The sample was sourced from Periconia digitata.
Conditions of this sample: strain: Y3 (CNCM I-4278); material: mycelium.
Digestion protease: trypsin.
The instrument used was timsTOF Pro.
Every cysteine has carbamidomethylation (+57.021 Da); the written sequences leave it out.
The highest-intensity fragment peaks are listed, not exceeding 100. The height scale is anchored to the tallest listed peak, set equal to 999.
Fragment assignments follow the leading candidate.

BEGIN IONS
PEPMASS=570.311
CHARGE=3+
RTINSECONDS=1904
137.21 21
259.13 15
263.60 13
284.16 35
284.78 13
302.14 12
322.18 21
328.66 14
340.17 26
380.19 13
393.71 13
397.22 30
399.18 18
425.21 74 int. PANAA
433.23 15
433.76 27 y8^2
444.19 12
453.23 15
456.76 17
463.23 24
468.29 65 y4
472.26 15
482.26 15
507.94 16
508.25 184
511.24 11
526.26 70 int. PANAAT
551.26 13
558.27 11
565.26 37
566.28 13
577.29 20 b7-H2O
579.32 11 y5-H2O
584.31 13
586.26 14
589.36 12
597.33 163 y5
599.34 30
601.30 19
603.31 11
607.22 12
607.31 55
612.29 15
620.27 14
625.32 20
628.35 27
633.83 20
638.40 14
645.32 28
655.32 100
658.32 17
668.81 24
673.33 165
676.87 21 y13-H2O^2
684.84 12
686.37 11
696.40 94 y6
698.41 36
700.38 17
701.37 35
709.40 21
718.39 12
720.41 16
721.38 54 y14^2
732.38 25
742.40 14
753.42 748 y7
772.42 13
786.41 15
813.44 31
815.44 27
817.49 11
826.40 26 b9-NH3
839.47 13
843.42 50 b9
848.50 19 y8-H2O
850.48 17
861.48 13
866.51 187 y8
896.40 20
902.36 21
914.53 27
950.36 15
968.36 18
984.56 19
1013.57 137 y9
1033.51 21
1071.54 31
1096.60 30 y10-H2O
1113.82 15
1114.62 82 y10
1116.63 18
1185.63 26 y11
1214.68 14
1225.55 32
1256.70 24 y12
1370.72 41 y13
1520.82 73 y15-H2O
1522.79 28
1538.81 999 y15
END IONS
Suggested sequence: AVPANAATFLGVELAHK (very strong)
Modifications: none; Calculated monoisotopic mass: 1707.9308 Da; Backbone bonds with an ion: 12 of 16; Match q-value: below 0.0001; Protein: Mitochondrial carrier (PDIGIT_LOCUS8118, A0A9W4XKK4); Residues: 297-313; Neutral mass: 1707.911 Da; Residues whose order the peaks leave open: A1-V2, L14-K17